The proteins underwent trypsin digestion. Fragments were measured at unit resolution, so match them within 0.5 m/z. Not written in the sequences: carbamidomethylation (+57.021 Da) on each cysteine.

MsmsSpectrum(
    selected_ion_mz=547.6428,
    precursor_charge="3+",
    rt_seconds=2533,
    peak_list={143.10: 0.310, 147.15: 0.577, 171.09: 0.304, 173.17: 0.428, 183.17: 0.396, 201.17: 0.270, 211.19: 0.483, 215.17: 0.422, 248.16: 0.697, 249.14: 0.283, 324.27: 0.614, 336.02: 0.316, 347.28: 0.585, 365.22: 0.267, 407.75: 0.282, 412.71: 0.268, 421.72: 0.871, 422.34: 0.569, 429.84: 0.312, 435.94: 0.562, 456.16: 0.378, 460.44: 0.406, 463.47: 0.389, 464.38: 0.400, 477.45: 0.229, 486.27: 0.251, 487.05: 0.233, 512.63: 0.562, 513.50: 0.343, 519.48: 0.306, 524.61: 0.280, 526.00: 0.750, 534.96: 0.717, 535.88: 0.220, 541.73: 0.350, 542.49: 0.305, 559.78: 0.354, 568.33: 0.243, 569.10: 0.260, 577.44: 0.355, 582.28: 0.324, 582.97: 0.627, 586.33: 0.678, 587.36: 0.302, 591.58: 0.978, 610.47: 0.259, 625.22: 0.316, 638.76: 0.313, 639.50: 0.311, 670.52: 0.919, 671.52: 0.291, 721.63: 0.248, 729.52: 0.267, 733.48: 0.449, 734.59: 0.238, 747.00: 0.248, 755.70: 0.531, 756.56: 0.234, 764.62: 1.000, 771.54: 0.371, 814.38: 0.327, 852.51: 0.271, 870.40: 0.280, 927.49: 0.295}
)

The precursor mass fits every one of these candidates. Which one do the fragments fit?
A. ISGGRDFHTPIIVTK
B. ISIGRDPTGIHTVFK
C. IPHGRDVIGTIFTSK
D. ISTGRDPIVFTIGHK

A, that is, ISGGRDFHTPIIVTK.

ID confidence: 0.99
Ion assignments: y1 147.15; a2 173.17; b2-H2O 183.17; b2 201.17; y2 248.16; y3 347.28; b8²⁺ 435.94; y4 460.44; b9-H2O²⁺ 477.45; b9²⁺ 486.27; b10²⁺ 534.96; precursor-H2O³⁺ 541.73; b6-H2O 568.33; b6 586.33; b6 iso1 587.36; b11²⁺ 591.58; y6 670.52; y6 iso1 671.52; b7 733.48; b7 iso1 734.59; y14²⁺ 764.62; y7 771.54; b8 870.40